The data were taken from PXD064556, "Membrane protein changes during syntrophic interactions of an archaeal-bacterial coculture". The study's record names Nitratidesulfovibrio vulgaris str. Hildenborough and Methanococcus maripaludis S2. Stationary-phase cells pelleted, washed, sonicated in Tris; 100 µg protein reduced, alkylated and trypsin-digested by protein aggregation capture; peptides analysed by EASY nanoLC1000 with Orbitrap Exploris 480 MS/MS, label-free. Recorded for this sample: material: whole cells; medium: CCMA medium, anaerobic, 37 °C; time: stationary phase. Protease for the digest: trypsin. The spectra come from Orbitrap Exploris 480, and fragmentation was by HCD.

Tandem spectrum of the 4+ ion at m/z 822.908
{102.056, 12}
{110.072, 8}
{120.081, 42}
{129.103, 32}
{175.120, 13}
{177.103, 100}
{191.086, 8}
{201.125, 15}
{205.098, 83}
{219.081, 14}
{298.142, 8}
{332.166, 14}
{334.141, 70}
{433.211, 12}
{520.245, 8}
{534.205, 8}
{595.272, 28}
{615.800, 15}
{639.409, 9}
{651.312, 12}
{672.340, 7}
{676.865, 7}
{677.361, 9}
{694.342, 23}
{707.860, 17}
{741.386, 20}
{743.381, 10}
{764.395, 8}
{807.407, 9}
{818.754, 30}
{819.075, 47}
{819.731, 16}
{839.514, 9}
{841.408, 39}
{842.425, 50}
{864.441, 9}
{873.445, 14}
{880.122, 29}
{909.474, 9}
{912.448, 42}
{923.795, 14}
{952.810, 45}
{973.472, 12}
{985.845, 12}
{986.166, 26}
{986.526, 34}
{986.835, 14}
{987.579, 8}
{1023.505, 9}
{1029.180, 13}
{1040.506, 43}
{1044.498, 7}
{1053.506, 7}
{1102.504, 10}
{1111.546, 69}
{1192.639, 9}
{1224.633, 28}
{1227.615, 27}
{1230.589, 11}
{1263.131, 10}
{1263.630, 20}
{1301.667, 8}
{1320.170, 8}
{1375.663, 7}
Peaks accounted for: 175.120 y1, 595.272 y5, 298.142 y5^2+, 694.342 y6, 841.408 y7, 912.448 y8, 1040.506 y9, 1111.546 y10, 1224.633 y11, 676.865 y12^2+, 741.386 y13^2+, 1227.615 y21^2+, 818.754 y21^3+, 1263.131 y22^2+, 842.425 y22^3+, 880.122 y23^3+, 923.795 y24^3+, 952.810 y25^3+, 985.845 y26^3+, 205.098 b2, 334.141 b3, 433.211 b4, 520.245 b5, 177.103 a2, 191.086 int. SM-CO, 219.081 int. SM, 332.166 int. SMI, 102.056 E immonium, 120.081 F immonium, 677.361 y12^2+ M+1, 1263.630 y22^2+ M+1
Sequence: GFEVSMIAPNNRYVNDEKIAQAFVSMMAR (0.99)
Formula: C143H226N40O43S3; Matched intensity: 68%; Bonds covered: 17 of 28; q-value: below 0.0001; Protein match: Oligopeptide/dipeptide ABC transporter, periplasmic oligopeptide/dipeptide-binding protein (DVU_0169, Q72FP4); Residues: 354-382; Organism: Nitratidesulfovibrio vulgaris; Observed mass: 3287.603 Da